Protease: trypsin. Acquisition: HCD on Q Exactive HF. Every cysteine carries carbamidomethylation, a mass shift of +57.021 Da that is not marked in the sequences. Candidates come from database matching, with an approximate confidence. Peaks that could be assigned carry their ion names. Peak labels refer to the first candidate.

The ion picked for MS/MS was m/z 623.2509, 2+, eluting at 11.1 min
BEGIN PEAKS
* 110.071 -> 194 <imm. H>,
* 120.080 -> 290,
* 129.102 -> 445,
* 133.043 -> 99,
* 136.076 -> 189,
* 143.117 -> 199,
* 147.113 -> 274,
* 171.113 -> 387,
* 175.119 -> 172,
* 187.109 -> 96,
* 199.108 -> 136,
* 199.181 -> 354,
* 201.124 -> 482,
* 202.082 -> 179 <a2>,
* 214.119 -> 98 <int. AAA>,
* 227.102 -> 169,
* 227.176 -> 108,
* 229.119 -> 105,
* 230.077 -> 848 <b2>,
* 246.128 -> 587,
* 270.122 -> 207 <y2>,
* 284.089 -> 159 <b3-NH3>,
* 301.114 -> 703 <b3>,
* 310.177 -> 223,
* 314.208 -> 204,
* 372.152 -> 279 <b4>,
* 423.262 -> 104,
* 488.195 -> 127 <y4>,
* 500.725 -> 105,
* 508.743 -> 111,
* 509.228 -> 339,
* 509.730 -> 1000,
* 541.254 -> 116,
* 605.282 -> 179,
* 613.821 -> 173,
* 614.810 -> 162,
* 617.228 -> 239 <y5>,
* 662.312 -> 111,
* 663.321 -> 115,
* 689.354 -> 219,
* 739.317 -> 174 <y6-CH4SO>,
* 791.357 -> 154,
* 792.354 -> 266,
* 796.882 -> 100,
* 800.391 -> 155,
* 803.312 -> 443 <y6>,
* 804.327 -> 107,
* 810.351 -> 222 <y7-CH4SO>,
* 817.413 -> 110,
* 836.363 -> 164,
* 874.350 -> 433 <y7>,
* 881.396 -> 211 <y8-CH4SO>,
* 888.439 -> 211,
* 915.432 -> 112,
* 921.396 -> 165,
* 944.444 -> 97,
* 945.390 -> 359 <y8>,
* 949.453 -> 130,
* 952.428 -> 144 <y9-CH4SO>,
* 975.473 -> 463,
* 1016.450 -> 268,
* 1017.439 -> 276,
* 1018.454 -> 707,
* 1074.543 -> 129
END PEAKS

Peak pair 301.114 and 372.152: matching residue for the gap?
Gap of 71.038 observed, consistent with residue mass 71.037 for alanine (A).

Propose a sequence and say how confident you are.
NDAAAWEM[Oxidation]AHN
ID confidence: firm

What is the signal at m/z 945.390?
m/z 945.390 corresponds to y8, i.e. the last 8 residues (AAWEMAHN), charge 1+.